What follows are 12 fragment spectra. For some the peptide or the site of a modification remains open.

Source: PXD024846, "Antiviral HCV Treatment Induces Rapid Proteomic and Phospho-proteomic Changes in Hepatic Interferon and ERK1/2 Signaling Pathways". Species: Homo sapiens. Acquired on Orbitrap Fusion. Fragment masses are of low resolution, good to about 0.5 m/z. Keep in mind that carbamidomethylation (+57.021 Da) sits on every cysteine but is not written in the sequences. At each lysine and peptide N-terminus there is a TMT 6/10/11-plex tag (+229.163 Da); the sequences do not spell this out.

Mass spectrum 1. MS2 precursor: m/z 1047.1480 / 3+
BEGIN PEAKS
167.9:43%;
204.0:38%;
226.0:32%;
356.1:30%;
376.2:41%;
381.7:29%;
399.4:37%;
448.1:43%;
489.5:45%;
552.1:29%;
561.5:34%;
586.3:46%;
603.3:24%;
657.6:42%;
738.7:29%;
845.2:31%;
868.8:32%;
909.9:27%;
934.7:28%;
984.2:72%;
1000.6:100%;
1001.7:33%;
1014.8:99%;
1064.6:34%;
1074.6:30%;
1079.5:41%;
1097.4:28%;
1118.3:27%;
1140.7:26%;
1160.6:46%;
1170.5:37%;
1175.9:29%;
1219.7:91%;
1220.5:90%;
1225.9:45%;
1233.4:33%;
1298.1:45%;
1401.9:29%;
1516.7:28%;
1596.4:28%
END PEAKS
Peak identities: no assignments
Proposed sequence: unidentified

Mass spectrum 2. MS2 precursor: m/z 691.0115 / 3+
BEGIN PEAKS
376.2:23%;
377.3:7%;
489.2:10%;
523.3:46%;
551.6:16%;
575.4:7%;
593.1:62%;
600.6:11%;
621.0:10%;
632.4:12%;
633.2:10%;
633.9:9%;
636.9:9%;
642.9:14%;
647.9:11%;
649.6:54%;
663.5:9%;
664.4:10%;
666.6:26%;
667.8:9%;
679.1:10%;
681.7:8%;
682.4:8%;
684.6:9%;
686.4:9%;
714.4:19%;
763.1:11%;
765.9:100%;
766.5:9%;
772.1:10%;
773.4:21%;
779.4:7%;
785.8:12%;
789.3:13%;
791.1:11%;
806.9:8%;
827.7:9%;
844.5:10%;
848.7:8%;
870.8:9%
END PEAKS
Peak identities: no assignments
Proposed sequence: unassigned

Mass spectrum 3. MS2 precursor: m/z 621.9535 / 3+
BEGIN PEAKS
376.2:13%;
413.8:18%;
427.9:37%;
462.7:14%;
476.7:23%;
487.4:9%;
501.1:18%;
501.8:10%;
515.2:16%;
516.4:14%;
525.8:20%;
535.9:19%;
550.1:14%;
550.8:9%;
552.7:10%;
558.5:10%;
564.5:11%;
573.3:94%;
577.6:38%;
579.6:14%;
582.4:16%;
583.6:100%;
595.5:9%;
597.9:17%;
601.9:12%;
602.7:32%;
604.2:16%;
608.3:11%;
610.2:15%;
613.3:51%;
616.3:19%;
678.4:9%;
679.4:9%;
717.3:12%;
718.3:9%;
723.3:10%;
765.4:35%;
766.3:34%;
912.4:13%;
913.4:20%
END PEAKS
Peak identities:
m/z 678.4: y5
m/z 765.4: y6
m/z 912.4: y7
m/z 613.3: b3
m/z 476.7: b6^2
m/z 550.1: b7^2
m/z 717.3: b5-H3PO4
m/z 427.9: b6-H3PO4^2
m/z 501.1: b7-H3PO4^2
m/z 515.2: y4 or b3-H3PO4
m/z 616.3: precursor-H2O^3
Proposed sequence: S(+79.97)SESDHFSYVQLR [uncertain, 40%]; SS(+79.97)ESDHFSYVQLR [outside chance, 35%]; SSES(+79.97)DHFSYVQLR [outside chance, 25%]
The doubt is over which residue is modified.
Source protein: Calmin (CLMN, Q96JQ2)
Protein positions: 920-932

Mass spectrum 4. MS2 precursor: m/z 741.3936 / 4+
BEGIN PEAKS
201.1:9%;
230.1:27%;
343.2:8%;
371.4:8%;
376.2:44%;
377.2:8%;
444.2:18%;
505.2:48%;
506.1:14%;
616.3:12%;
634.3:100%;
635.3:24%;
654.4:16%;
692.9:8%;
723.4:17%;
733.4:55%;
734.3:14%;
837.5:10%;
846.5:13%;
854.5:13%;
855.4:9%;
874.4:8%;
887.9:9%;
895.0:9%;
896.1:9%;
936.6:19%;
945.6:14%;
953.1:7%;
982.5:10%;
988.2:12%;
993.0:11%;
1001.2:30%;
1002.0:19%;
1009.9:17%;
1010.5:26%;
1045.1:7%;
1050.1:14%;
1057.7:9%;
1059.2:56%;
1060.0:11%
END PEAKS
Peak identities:
m/z 376.2: y1
m/z 505.2: y2
m/z 634.3: y3
m/z 733.4: y4
m/z 846.5: y5
m/z 343.2: b1
m/z 444.2: b2
m/z 654.4: b4
m/z 371.4: b5^2
m/z 854.5: b6
m/z 982.5: b7
m/z 895.0: b14^2
m/z 945.6: b15^2
m/z 1059.2: b17^2
m/z 616.3: y3-H2O
m/z 723.4: b5-H2O
m/z 936.6: b15-H2O^2
m/z 953.1: b16-H3PO4^2
m/z 993.0: b16-H2O^2
m/z 1010.5: b17-H3PO4^2
m/z 1050.1: b17-H2O^2
m/z 377.2: y1+i
m/z 506.1: y2+i
m/z 635.3: y3+i
m/z 734.3: y4+i
m/z 855.4: b6+i
Proposed sequence: ITPLSLQTQGSS(+79.97)HETLNIVEEK [uncertain, 40%]; ITPLSLQTQGS(+79.97)SHETLNIVEEK [outside chance, 35%]; ITPLSLQT(+79.97)QGSSHETLNIVEEK [outside chance, 15%]; ITPLSLQTQGSSHET(+79.97)LNIVEEK [outside chance, 5%]
The doubt is over which residue is modified.
Source protein: Band 4.1-like protein 2 (EPB41L2, O43491)
Protein positions: 672-693

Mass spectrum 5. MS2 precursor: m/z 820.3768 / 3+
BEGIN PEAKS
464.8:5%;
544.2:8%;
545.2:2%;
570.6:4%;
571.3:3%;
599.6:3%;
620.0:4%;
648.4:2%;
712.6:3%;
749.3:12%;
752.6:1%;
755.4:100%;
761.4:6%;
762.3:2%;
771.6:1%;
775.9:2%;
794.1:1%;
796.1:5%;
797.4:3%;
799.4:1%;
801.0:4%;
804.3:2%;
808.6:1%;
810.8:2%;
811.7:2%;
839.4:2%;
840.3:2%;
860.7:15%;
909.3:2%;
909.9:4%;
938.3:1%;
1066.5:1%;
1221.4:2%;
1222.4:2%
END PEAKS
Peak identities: no assignments
Proposed sequence: no confident match

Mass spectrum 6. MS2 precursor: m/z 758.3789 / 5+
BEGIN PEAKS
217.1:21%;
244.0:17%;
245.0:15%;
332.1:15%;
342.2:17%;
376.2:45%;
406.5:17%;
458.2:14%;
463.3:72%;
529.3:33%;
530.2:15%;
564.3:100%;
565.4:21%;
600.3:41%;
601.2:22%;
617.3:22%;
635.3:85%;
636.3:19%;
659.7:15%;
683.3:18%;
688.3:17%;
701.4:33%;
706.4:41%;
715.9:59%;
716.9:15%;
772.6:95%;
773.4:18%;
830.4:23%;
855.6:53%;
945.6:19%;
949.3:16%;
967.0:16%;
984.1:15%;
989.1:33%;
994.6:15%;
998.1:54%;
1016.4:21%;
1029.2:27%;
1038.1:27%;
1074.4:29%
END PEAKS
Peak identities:
m/z 376.2: y1
m/z 463.3: y2
m/z 564.3: y3
m/z 635.3: y4
m/z 706.4: y5
m/z 949.3: y7
m/z 458.2: b2
m/z 529.3: b3
m/z 600.3: b4
m/z 701.4: b5
m/z 830.4: b6
m/z 715.9: b11^2
m/z 772.6: b12^2
m/z 617.3: y4-H2O
m/z 688.3: y5-H2O
m/z 855.6: b14-H3PO4^2
m/z 994.6: b16-H2O^2
m/z 998.1: b17-H3PO4^2
m/z 1038.1: b17-H2O^2
m/z 683.3: b5-H2O or y11^2
m/z 1074.4: b8 or y18^2
m/z 530.2: b3+i
m/z 565.4: y3+i
m/z 636.3: y4+i
Proposed sequence: EVAATEEDVTRLPS(+79.97)PTSPFSSLSQDQAATSK [uncertain, 45%]; EVAATEEDVTRLPSPTS(+79.97)PFSSLSQDQAATSK [outside chance, 30%]; EVAATEEDVTRLPSPTSPFSS(+79.97)LSQDQAATSK [outside chance, 5%]; EVAATEEDVTRLPSPTSPFSSLS(+79.97)QDQAATSK [outside chance, 5%]
The doubt is over which residue is modified.
Source protein: LIM domain only protein 7 (LMO7, Q8WWI1)
Protein positions: 975-1005

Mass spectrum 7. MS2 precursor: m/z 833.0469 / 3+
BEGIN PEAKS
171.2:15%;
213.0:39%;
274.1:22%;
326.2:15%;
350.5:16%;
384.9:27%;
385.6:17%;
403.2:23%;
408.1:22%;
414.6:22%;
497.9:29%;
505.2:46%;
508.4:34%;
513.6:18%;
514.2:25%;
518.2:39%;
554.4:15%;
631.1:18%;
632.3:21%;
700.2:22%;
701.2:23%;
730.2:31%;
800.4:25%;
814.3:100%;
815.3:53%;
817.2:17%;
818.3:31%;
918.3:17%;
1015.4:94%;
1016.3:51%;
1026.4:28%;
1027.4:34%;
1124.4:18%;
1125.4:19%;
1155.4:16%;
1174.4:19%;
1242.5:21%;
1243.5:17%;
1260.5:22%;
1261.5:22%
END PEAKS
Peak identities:
m/z 274.1: y2
m/z 403.2: y3
m/z 518.2: y4
m/z 730.2: y6
m/z 817.2: y7
m/z 918.3: y8
m/z 1015.4: y9
m/z 508.4: y9^2
m/z 1260.5: y12
m/z 505.2: b7^2
m/z 1124.4: b8
m/z 1155.4: y11-H2O
m/z 1242.5: y12-H2O
m/z 814.3: b6-H3PO4
m/z 1026.4: b8-H3PO4
m/z 631.1: y12^2 or b4
m/z 800.4: precursor-H3PO4^3
m/z 815.3: b6-H3PO4+i
m/z 1016.3: y9+i
m/z 1243.5: y12-H2O+i
Proposed sequence: SLSNS(+79.97)NPDISGTPTSPDDEVR [favoured, 65%]; SLS(+79.97)NSNPDISGTPTSPDDEVR [outside chance, 20%]; S(+79.97)LSNSNPDISGTPTSPDDEVR [outside chance, 15%]
The doubt is over which residue is modified.
Source protein: Dedicator of cytokinesis protein 7 (DOCK7, Q96N67)
Protein positions: 896-916

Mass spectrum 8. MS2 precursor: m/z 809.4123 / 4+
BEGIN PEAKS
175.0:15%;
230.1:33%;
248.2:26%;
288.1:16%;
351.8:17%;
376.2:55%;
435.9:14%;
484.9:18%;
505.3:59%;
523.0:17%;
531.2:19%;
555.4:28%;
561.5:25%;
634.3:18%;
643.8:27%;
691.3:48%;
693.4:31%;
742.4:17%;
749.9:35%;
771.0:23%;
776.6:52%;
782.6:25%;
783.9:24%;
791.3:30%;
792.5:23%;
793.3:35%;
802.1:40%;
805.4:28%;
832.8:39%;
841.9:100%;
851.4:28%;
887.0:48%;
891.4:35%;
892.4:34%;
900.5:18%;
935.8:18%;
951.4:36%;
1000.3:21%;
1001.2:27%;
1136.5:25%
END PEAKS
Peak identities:
m/z 376.2: y1
m/z 505.3: y2
m/z 634.3: y3
m/z 691.3: y4
m/z 805.4: y5
m/z 892.4: y6
m/z 1136.5: y8
m/z 693.4: b7^2
m/z 749.9: b8^2
m/z 900.5: b11^2
m/z 935.8: b12^2
m/z 531.2: b5-H3PO4^2
m/z 802.1: b10-H3PO4^2
m/z 891.4: b11-H2O^2
m/z 887.0: b12-H3PO4^2
m/z 951.4: b13-H3PO4^2
m/z 1001.2: b14-H3PO4^2
m/z 851.4: b11-H3PO4^2 or b10^2
Proposed sequence: LYKS(+79.97)EPELTTVAEVDESNGEEK [secure, 98%]
Mods: phosphorylation on S4
Precursor error: +0.0 ppm
Backbone bonds with an ion: 11 of 21
Source protein: Pleckstrin homology domain-containing family A member 5 (PLEKHA5, Q9HAU0)
Protein positions: 806-827

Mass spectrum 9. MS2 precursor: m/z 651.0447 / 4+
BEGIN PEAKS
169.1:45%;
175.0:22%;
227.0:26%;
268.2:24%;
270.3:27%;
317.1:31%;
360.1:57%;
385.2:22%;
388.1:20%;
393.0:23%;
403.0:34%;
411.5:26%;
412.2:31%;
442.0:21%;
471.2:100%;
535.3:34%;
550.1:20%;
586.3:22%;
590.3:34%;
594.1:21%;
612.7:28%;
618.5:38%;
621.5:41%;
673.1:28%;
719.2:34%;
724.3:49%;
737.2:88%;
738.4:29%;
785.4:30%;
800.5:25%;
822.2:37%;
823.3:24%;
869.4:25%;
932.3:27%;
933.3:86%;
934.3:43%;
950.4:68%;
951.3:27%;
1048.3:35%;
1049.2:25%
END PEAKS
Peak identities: no assignments
Proposed sequence: no peptide assigned

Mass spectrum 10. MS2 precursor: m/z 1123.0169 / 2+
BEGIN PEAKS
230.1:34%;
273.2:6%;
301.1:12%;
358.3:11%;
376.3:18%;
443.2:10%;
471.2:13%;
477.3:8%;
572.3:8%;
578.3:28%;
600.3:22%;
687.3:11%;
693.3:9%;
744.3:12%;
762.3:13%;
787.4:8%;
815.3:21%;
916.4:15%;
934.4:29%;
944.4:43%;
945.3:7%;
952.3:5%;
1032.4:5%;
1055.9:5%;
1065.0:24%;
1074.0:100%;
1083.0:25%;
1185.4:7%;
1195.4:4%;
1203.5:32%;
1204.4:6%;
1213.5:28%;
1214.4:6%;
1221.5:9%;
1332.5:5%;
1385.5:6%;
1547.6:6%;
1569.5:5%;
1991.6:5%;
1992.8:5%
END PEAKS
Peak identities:
m/z 376.3: y1
m/z 477.3: y2
m/z 578.3: y3
m/z 693.3: y4
m/z 1032.4: y7
m/z 301.1: b1
m/z 471.2: b3
m/z 600.3: b4
m/z 687.3: b5
m/z 744.3: b6
m/z 815.3: b7
m/z 1213.5: b11
m/z 1385.5: b13
m/z 762.3: y5-H3PO4
m/z 934.4: y7-H3PO4
m/z 1203.5: y10-H3PO4
m/z 1332.5: y11-H3PO4
m/z 1547.6: y14-H3PO4
m/z 1195.4: b11-H2O
m/z 1569.5: b15-H3PO4
m/z 273.2: a1
m/z 443.2: a3
m/z 572.3: a4
m/z 787.4: a7
m/z 916.4: a8
m/z 1185.4: a11
m/z 358.3: b2 or y1-H2O
m/z 944.4: b8 or y16^2
m/z 1074.0: precursor-H3PO4^2
m/z 1214.4: b11+i
Proposed sequence: AGLESGAEPGDGDS(+79.97)DTTK [secure, 99%]
Mods: phosphorylation on S14
Precursor error: -0.4 ppm
Backbone bonds with an ion: 12 of 17
Source protein: H/ACA ribonucleoprotein complex subunit DKC1 (DKC1, O60832)
Protein positions: 481-498

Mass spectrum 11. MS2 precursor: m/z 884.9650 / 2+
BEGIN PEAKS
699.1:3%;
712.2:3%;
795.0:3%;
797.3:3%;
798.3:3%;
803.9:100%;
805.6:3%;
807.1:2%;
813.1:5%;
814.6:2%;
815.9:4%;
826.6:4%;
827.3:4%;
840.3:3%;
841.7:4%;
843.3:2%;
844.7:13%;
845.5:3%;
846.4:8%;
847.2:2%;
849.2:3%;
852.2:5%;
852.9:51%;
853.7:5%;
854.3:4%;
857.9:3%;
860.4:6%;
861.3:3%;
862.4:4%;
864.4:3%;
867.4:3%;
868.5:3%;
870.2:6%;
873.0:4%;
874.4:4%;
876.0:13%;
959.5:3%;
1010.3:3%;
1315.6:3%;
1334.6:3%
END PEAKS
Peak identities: no assignments
Proposed sequence: none found

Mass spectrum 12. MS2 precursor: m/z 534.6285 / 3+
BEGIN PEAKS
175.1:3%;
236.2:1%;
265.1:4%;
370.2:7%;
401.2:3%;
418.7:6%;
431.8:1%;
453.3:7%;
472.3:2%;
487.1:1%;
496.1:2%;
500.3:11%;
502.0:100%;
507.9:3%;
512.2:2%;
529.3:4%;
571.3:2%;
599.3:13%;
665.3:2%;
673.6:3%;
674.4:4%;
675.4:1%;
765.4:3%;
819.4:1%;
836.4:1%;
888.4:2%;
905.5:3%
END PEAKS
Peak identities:
m/z 175.1: y1
m/z 529.3: y4
m/z 265.1: y4^2
m/z 370.2: y6^2
m/z 401.2: b2
m/z 500.3: b3
m/z 599.3: b4
m/z 888.4: y7-H2O
m/z 905.5: y8-H3PO4
m/z 453.3: y8-H3PO4^2
m/z 765.4: b6-H3PO4
m/z 665.3: b11-H3PO4^2
m/z 472.3: a3
m/z 502.0: precursor-H3PO4^3
Proposed sequence: GNVVPS(+79.97)PLPTRR [secure, 99%]
Mods: phosphorylation on S6
Precursor error: -1.0 ppm
Backbone bonds with an ion: 6 of 11
Source protein: Calcium-regulated heat-stable protein 1 (CARHSP1, Q9Y2V2)
Protein positions: 36-47